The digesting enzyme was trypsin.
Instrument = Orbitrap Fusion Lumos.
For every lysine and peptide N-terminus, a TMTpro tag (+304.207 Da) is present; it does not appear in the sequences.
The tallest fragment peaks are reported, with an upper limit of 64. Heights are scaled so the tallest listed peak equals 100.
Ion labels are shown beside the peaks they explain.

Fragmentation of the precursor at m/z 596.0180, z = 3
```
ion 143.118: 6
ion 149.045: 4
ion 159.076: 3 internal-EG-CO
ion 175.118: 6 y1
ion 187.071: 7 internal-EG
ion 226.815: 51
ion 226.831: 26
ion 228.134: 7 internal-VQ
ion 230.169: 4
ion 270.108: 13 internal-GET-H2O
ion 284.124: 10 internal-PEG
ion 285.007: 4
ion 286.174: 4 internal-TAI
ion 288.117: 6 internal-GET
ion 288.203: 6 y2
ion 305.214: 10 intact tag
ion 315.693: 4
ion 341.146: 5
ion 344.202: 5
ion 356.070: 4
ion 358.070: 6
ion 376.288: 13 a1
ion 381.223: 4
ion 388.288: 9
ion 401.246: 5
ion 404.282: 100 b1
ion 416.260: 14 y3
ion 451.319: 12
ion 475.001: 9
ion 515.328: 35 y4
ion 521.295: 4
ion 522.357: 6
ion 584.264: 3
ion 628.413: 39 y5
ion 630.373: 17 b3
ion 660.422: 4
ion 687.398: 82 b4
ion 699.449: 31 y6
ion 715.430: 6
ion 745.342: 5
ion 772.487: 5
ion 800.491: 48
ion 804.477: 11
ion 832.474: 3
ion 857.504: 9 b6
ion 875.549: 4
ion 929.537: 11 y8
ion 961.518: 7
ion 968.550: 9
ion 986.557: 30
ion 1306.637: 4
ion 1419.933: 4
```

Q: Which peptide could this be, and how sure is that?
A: VPEGIGETAIVQIR
Probability: 99%

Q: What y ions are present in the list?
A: y1, y2, y3, y4, y5, y6 and y8.

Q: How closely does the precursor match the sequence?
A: Calc. m/z 596.0180, error 0.0 ppm.

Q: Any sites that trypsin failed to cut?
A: The peptide contains none.